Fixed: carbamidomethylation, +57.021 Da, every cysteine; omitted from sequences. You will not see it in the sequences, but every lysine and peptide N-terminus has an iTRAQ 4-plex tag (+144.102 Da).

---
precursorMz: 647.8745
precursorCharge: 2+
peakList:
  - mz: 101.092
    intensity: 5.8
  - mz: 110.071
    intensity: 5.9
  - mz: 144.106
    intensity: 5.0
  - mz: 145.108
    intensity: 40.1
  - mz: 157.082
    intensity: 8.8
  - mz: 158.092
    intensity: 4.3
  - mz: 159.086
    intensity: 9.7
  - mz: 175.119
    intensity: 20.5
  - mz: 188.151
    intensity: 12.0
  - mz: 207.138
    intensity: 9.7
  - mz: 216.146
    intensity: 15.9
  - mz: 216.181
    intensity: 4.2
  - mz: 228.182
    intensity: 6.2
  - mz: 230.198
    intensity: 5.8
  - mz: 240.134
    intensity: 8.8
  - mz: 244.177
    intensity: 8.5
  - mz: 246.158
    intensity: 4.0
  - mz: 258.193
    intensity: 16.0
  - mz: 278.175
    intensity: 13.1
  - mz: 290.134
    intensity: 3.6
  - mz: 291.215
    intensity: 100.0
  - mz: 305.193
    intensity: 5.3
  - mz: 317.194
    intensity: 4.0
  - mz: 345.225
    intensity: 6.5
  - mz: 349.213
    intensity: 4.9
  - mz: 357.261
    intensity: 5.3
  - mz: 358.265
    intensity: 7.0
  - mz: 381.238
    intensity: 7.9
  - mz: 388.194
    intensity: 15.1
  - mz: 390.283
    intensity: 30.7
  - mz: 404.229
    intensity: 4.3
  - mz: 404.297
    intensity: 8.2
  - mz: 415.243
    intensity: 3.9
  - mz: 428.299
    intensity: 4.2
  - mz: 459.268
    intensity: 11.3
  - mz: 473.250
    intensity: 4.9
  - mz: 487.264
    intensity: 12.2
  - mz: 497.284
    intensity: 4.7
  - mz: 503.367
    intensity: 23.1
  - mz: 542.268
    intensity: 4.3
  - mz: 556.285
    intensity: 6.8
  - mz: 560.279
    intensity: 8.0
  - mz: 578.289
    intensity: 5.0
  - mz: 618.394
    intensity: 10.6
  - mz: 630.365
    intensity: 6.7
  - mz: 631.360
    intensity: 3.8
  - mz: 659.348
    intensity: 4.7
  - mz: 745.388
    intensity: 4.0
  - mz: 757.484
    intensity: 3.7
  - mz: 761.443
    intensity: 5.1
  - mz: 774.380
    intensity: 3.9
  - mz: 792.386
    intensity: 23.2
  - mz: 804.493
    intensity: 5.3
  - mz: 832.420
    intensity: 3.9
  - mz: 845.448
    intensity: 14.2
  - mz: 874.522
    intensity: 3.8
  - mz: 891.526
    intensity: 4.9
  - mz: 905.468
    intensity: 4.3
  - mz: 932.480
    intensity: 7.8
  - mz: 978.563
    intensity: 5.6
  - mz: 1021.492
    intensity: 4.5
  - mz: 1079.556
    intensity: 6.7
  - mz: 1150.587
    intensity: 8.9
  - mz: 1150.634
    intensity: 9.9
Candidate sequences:
1. ATSSSVDLVK [confident, 99%]
Calculated mass: 1293.7384 Da; Error: -3.0 ppm; Explained intensity: 48%; Bond coverage: 9 of 9; Protein match: Serine protease 42 (Prss42, Q8VIF2); Position in protein: 239-248; Protein's organism: Mus musculus; Observed mass: 1293.734 Da
Peak assignments:
- 145.11: whole tag
- 188.15: a1
- 216.15: b1
- 291.22: y1
- 317.19: b2
- 390.28: y2
- 404.23: b3
- 473.25: b4-H2O
- 503.37: y3
- 560.28: b5-H2O
- 578.29: b5
- 618.39: y4
- 659.35: b6-H2O
- 774.38: b7-H2O
- 792.39: b7
- 804.49: y6
- 891.53: y7
- 905.47: b8
- 978.56: y8

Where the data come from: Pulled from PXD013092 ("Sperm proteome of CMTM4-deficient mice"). This sample is of Mus musculus origin. The sample: material: sperm; itraq mix: Cmtm4 knockout and wild type. Digested with trypsin. The instrument in this experiment was Q Exactive.